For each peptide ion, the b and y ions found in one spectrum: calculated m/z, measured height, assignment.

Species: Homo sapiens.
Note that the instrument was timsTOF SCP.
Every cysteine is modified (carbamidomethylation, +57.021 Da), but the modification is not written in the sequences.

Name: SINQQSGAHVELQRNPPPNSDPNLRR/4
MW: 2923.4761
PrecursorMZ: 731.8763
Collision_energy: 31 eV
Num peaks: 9
315.166 775 b3
328.204 698 y5++
443.225 343 b4
631.834 999 y11++
655.400 248 y5
923.433 290 b9
1001.532 384 y17++
1022.501 230 b10
1135.549 686 b21++

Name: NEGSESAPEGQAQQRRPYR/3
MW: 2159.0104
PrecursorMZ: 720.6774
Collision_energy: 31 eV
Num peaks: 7
388.146 743 b4
517.189 801 b5
604.221 702 b6
675.258 347 b7
743.387 801 y12++
822.422 446 y14++
958.970 999 y17++

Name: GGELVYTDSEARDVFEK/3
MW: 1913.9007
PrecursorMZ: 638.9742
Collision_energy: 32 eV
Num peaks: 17
244.093 371 b3
357.177 826 b4
423.224 299 y3
432.732 413 y7++
456.245 374 b5
522.292 400 y4
540.770 524 y9++
598.283 280 y10++
637.319 257 y5
648.807 436 y11++
730.339 602 y12++
779.873 999 y13++
793.420 228 y6
836.415 384 y14++
864.457 215 y7
1080.532 166 y9
1296.607 273 y11

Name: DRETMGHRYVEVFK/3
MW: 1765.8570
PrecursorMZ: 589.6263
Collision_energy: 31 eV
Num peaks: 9
294.181 547 y2
393.250 412 y3
502.226 540 b4
539.296 526 y8++
573.759 668 b9++
687.815 992 b11++
690.288 506 b6
737.349 999 b12++
810.883 709 b13++

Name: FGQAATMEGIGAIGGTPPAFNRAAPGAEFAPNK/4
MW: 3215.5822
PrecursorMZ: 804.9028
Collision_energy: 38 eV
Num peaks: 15
333.156 891 b3
358.208 774 y3
429.246 792 y4
475.230 90 b5
829.426 468 y16++
836.361 603 b8
877.952 999 y17++
893.382 342 b9
956.987 774 y19++
985.498 855 y20++
1006.466 585 b10
1063.488 738 b11
1106.069 882 y23++
1134.525 495 b12
1394.679 315 b29++

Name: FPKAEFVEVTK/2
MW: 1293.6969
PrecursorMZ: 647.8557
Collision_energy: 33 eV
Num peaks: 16
245.128 578 b2
347.229 999 y3
373.223 614 b3
444.261 235 b4
476.271 935 y4
573.303 492 b5
575.340 642 y5
720.372 621 b6
722.408 578 y6
819.440 428 b7
851.451 321 y7
922.488 271 y8
948.483 171 b8
1047.551 350 b9
1050.583 899 y9
1147.636 278 y10

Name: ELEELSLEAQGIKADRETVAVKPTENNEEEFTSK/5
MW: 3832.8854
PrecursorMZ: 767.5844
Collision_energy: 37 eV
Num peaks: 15
335.193 648 y3
372.177 535 b3
482.261 307 y4
501.219 815 b4
611.304 491 y5
614.303 929 b5
701.335 815 b6
712.812 648 y12++
740.346 675 y6
776.860 999 y13++
814.419 622 b7
861.913 79 y15++
983.432 552 y8
1097.475 175 y9
1327.565 535 y11